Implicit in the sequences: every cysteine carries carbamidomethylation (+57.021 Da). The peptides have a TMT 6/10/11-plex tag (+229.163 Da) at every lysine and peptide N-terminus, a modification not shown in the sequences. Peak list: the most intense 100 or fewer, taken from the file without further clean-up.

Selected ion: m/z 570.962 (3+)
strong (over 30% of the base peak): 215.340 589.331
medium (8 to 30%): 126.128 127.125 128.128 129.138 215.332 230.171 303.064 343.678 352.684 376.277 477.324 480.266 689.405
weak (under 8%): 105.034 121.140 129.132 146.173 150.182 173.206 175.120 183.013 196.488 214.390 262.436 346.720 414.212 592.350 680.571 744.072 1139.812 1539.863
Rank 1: YSHSGSSSPDTK (prob. 0.99)
Modified residues: only the fixed ones; Chemical formula: C67[13C]8H117N17[15N]2O26; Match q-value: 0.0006; Protein: Serine/arginine repetitive matrix protein 2 (SRRM2, Q9UQ35); Protein positions: 967-978; Order not shown by the fragments: Y1-S2, H3-S4, G5-S8
Fragment assignments: 126.128 [reporter], 127.125 [reporter], 128.128 [reporter], 129.132 [reporter], 129.138 [reporter], 230.171 [tag ion], 343.678 [b4-H2O++], 352.684 [b4++], 376.277 [y1], 477.324 [y2], 480.266 [b2], 589.331 [a3], 592.350 [y3], 689.405 [y4]

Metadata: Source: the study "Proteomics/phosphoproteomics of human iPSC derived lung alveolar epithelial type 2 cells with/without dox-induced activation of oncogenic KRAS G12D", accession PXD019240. The sample analysed here came from Homo sapiens. Recorded for this sample: strain: iPSC line with NKX2-1 GFP and SFTPC tdTomato reporters; material: iPSC-derived alveolar epithelial type 2 cells; genotype: doxycycline-inducible KRAS G12D in AAVS1; extract: whole proteome; tmt mix: doxycycline vs vehicle. The peptides come from proteins digested with trypsin. Measured on Q Exactive HF-X. Note that fragments of known charge are reported as if singly charged.